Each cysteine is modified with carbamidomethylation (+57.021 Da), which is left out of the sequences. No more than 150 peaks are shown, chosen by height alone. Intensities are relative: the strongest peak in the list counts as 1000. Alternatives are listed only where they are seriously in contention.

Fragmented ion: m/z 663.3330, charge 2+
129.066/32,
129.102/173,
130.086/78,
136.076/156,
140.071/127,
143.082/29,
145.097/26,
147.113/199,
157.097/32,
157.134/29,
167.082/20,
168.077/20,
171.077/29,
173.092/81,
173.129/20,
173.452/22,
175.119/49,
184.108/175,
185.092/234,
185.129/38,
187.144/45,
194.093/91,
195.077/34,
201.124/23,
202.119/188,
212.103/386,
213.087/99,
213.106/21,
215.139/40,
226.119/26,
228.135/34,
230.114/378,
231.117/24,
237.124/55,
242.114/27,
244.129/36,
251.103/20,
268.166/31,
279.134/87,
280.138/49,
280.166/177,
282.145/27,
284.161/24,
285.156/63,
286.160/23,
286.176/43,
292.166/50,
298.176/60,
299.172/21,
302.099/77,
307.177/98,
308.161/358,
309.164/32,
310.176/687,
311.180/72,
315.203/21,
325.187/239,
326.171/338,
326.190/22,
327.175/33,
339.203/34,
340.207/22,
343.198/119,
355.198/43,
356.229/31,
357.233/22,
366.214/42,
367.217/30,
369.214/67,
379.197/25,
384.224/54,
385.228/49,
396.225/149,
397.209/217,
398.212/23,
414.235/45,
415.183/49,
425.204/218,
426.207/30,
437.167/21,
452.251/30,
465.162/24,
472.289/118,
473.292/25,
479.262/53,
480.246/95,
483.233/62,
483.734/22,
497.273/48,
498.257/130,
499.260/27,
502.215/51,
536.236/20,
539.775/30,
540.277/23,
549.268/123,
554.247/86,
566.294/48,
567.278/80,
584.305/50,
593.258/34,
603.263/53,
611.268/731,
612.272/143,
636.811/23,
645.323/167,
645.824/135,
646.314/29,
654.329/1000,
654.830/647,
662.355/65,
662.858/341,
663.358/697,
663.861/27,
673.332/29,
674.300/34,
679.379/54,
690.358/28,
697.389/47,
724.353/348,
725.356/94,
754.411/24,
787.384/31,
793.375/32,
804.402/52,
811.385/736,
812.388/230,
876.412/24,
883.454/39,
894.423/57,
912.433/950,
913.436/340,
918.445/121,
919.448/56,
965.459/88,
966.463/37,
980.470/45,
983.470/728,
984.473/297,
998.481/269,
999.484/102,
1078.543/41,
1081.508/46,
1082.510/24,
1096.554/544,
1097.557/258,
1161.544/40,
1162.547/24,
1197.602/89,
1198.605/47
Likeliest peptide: QTLATSIGEDYK
Match confidence: 0.99
Error: +0.3 ppm; Matched intensity: 71%; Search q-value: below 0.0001; Order not shown by the fragments: none
Fragment assignments: 654.329 is precursor-H2O++ | 912.433 is y_8+ | 811.385 is y_7+ | 611.268 is y_5+ | 983.470 is y_9+ | 310.176 is y_2+ | 654.830 is precursor-H2O++ 13C | 1096.554 is y_10+ | 212.103 is b_2-H2O+ | 230.114 is b_2+ | 724.353 is y_6+ | 913.436 is y_8+ 13C | 326.171 is b_3-NH3+ | 984.473 is y_9+ 13C | 998.481 is b_10-H2O+ | 1097.557 is y_10+ 13C | 325.187 is b_3-H2O+ | 812.388 is y_7+ 13C | 425.204 is y_3+ | 397.209 is b_4-NH3+ | 147.113 is y_1+ | 202.119 is a_2+ | 129.102 is y_1-H2O+ | 136.076 is Imm-Y | 396.225 is b_4-H2O+ | 612.272 is y_5+ 13C | 498.257 is b_5-NH3+ | 343.198 is b_3+ | 999.484 is b_10-H2O+ 13C | 213.087 is b_2-NH3+ | 725.356 is y_6+ 13C | 1197.602 is y_11+ | 965.459 is y_9-H2O+ | 554.247 is y_4+ | 173.092 is internal AT | 130.086 is y_1-NH3+ | 302.099 is internal GED | 311.180 is y_2+ 13C | 483.233 is y_9-H2O++ | 894.423 is y_8-H2O+ | 584.305 is b_6-H2O+ | 292.166 is y_2-H2O+ | 415.183 is internal IGED | 497.273 is b_5-H2O+ | 1198.605 is y_11+ 13C | 697.389 is b_7-H2O+ | 414.235 is b_4+ | 187.144 is internal TL-CO | 286.176 is internal TLA | 1078.543 is y_10-H2O+ | 215.139 is internal TL | 1161.544 is b_11-H2O+ | 883.454 is b_9-H2O+ | 185.129 is internal LA | 966.463 is y_9-H2O+ 13C | 593.258 is y_5-H2O+ | 327.175 is b_3-NH3+ 13C | 793.375 is y_7-H2O+ | 268.166 is internal TLA-H2O | 426.207 is y_3+ 13C | 539.775 is y_10-H2O++ | 157.134 is internal LA-CO | 499.260 is b_5-NH3+ 13C | 145.097 is internal AT-CO | 465.162 is internal GEDY | 754.411 is b_8-H2O+ | 231.117 is b_2+ 13C | 1162.547 is b_11-H2O+ 13C | 398.212 is b_4-NH3+ 13C | 540.277 is y_10-H2O++ 13C | 201.124 is internal SI | 326.190 is b_3-H2O+ 13C | 483.734 is y_9-H2O++ 13C | 315.203 is a_3+ | 213.106 is b_2-H2O+ 13C | 536.236 is y_4-H2O+ | 173.129 is internal SI-CO

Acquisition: The study covers Sulfurospirillum multivorans and Sulfurospirillum cavolei NBRC 109482. The sample: material: cells; extract: crude extract, short SDS gel cleanup. Peptides were generated by digestion with trypsin. Spectra were acquired by HCD fragmentation; the instrument was Orbitrap Fusion.